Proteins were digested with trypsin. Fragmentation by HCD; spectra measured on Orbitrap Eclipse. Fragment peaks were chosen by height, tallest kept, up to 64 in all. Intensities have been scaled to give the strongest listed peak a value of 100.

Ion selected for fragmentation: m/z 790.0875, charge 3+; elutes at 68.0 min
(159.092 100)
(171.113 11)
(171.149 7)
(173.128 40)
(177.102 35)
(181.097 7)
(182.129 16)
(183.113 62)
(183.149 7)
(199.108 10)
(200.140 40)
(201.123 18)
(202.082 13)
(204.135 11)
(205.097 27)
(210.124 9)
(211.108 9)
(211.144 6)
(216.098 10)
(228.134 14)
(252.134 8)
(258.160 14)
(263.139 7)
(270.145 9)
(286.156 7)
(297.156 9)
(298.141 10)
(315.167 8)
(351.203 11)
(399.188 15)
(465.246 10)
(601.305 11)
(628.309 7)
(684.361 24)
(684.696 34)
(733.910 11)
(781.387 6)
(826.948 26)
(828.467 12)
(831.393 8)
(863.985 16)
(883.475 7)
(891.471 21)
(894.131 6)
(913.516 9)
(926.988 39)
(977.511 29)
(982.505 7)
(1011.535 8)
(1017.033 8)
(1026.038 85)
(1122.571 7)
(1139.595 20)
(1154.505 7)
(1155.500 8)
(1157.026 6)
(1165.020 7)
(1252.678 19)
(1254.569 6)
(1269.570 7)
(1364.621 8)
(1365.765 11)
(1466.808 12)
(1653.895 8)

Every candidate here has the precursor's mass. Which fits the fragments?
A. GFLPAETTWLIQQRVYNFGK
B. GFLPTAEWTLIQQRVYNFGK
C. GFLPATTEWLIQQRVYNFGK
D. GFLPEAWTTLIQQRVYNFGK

B fits best. In terms of matched b and y ions, the counts are 13 for A, 17 for B, 13 for C and 14 for D.

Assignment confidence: very high, 99%
Annotated peaks:
159.092  imm W
171.113  PT-CO internal
177.102  a2
181.097  PT-H2O internal
183.149  LP-CO internal
199.108  PT internal
204.135  y2
205.097  b2
211.144  LP internal
252.134  PTA-H2O internal
263.139  VY internal
270.145  PTA internal
351.203  y3
399.188  PTAE internal
465.246  y4
628.309  y5
684.361  y17+++
684.696  y17+++ iso1
733.910  y12++
826.948  y13++
883.475  y7
891.471  y14++
926.988  y15++
977.511  y16++
1011.535  y8
1017.033  y17-H2O++
1026.038  y17++
1122.571  y9-NH3
1139.595  y9
1252.678  y10
1365.765  y11
1466.808  y12